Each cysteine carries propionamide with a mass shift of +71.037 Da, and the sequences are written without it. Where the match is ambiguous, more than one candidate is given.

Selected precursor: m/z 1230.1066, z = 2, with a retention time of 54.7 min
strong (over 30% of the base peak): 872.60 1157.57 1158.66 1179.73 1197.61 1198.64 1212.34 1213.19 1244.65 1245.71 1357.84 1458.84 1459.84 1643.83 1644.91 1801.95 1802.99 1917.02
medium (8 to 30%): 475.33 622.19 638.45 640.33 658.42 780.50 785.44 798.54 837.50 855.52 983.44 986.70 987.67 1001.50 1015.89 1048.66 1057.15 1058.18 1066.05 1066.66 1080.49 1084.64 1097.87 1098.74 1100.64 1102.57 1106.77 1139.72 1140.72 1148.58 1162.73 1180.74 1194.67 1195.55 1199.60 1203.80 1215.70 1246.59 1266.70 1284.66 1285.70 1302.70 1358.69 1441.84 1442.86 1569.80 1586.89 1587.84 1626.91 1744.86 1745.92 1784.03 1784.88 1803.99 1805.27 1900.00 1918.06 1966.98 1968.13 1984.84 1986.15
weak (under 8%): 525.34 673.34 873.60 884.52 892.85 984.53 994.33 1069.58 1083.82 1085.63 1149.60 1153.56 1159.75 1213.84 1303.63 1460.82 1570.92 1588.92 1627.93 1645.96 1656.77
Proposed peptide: AGTVTLDGTGQTISGNNSFYNLTK (confidence 0.99)
PTMs: none | Formula: C105H167N29O39 | Theoretical neutral mass: 2458.1976 Da | Error: +0.4 ppm | Matched intensity: 67% | Backbone bonds with an ion: 18 of 23 | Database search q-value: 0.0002
Ion assignments: y4 (475.33), b6-H2O (525.34), y5 (638.45), b7-H2O (640.33), b7 (658.42), y6 (785.44), b9-H2O (798.54), b10-H2O or y7-NH3 (855.52), y7 (872.60), y8 (986.70), y8 13C (987.67), b11 (1001.50), y19^2 (1015.89), y20^2 (1066.05), b12-H2O (1084.64), y9 (1100.64), b12 (1102.57), y10-H2O (1139.72), y10-H2O 13C (1140.72), y10 (1157.57), y10 13C (1158.66), y23^2 (1194.67), b13-H2O (1197.61), b13-H2O 13C (1198.64), b13 (1215.70), y11 (1244.65), y11 13C (1245.71), b14-H2O (1284.66), b14 (1302.70), b14 13C (1303.63), y12 (1357.84), y12 13C (1358.69), y13-NH3 (1441.84), y13-NH3 13C (1442.86), y13 (1458.84), y13 13C (1459.84), b17-H2O or y14-NH3 (1569.80), y14 (1586.89), y15-NH3 (1626.91), y15-NH3 13C (1627.93), y15 (1643.83), y15 13C (1644.91), b18-H2O (1656.77), y16 (1744.86), y16 13C (1745.92), y17 (1801.95), y17 13C (1802.99), y18-NH3 (1900.00), y18 (1917.02), y18 13C (1918.06), b20-H2O (1966.98), b20-H2O 13C (1968.13)

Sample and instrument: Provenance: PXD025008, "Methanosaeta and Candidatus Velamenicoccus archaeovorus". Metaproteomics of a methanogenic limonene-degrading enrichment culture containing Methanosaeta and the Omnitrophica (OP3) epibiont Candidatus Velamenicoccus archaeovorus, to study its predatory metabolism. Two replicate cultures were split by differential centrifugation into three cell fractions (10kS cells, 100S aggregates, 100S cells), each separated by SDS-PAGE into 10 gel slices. Sample details: run type: fraction series; organism: Methanosaeta and Candidatus Velamenicoccus archaeovorus (enrichment culture); material: cells; medium: methanogenic medium with limonene as carbon source; extract: 10 000 S pellet (10kS cells); fraction: gel slice 02. The digestion used trypsin. Fragmentation by CID; spectra measured on LTQ Orbitrap Velos. The fragment scans are low resolution (about ±0.5 m/z).